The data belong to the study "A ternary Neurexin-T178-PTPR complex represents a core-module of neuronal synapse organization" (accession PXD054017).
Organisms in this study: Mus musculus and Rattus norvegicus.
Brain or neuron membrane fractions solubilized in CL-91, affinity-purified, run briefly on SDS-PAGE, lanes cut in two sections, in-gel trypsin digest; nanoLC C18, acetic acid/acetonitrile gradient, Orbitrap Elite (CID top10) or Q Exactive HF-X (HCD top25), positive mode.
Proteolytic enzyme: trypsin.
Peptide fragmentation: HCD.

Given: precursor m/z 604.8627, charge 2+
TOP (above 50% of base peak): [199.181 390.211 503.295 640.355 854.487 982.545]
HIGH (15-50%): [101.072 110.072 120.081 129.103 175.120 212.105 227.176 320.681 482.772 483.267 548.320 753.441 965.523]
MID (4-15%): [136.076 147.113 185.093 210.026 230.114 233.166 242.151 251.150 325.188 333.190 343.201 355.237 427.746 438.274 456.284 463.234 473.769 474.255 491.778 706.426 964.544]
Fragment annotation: imm Q 101.07 | imm H 110.07 | y_1 175.12 | a_2 199.18 | int QT-H2O 212.11 | b_2 227.18 | int QT 230.11 | int LQ 242.15 | int LH 251.15 | y_6++ 320.68 | int LQT-H2O 325.19 | y_3 333.19 | int LQT 343.20 | b_3 355.24 | y_4 390.21 | y_8++ 427.75 | b_4-H2O 438.27 | b_4 456.28 | y_9-H2O++ 482.77 | y_9-NH3++ 483.27 | y_9++ 491.78 | y_5 503.30 | y_10++ 548.32 | y_6 640.36 | b_6 706.43 | y_7 753.44 | y_8 854.49 | y_9-H2O 964.54 | y_9-NH3 965.52 | y_9 982.55
Plausible peptides:
1. LLQTLHLGTGR - 99%
Formula: C53H93N17O15
Calculated mass: 1207.7037 Da
Matched intensity: 90%
Cleavages seen: 9 of 10
Stretches of unproven order: T9-G10